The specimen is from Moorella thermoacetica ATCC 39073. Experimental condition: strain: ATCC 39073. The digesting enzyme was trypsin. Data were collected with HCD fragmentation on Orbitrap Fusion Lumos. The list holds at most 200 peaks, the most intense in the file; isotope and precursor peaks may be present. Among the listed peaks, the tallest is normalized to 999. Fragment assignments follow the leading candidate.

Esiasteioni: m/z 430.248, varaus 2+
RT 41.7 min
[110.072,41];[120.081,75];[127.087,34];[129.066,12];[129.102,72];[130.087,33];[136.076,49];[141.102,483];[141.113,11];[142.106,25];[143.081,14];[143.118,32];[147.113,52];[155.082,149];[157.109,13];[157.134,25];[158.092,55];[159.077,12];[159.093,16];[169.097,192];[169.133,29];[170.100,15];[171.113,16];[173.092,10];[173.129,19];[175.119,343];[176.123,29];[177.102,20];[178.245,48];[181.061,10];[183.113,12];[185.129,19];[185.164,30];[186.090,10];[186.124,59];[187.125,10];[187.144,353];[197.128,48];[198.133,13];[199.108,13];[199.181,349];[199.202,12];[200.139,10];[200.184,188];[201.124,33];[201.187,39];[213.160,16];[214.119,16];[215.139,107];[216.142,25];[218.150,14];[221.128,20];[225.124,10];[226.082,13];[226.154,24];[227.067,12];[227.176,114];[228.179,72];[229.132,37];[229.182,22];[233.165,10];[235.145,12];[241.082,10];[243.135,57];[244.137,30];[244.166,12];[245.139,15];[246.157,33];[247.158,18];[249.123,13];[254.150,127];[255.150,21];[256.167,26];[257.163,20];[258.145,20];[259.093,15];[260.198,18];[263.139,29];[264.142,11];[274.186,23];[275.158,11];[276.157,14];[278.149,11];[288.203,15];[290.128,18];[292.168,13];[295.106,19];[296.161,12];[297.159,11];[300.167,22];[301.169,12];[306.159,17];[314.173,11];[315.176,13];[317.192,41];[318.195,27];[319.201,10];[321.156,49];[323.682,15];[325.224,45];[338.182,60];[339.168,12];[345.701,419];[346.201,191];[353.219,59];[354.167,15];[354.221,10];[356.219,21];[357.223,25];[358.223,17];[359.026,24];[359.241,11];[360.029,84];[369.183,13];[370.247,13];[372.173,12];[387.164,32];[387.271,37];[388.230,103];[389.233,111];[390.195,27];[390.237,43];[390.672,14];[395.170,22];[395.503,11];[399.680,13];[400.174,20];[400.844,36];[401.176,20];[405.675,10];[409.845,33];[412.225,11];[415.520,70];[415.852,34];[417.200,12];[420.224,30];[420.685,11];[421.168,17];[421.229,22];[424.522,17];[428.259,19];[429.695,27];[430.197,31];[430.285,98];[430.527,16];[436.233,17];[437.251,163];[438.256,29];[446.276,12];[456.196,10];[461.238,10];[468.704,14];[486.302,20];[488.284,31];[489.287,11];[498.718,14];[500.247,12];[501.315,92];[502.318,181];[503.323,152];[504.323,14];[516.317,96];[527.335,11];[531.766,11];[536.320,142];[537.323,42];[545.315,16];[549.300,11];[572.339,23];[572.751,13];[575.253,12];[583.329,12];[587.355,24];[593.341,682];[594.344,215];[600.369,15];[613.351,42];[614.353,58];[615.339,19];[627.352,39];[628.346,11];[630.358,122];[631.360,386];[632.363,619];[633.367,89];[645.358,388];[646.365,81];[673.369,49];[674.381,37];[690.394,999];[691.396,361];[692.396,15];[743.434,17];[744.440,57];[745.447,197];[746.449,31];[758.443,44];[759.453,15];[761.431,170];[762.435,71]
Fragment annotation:
- y1, 175.119
- y2, 274.186
- y3, 387.271
- y4, 516.317
- y5, 645.358
- y6, 758.443
- b2, 215.139
- y1-H2O, 157.109
- y1-NH3, 158.092
- y2-NH3, 257.163
- y3-NH3, 370.247
- y5-H2O, 627.352
- y5-H2O^2, 314.173
- b2-H2O, 197.128
- a2, 187.144
- y1 M+1, 176.123
- b2-H2O M+1, 198.133
- b2 M+1, 216.142
- y5 M+1, 646.365
- y6 M+1, 759.453
Top candidate: TLEELVR
Match confidence: 0.99
Modified residues: none
Molecular formula: C37H66N10O13
Matched intensity: 14%
Bonds covered: 6 of 6
Measured neutral mass: 858.481 Da
Residues whose order the peaks leave open: none
Probably mixed in: LLELAAAR (2+), giving b2 227.176, y2 246.157, y3 317.192, b3 356.219, y4 388.230, y5 501.315, y6 630.358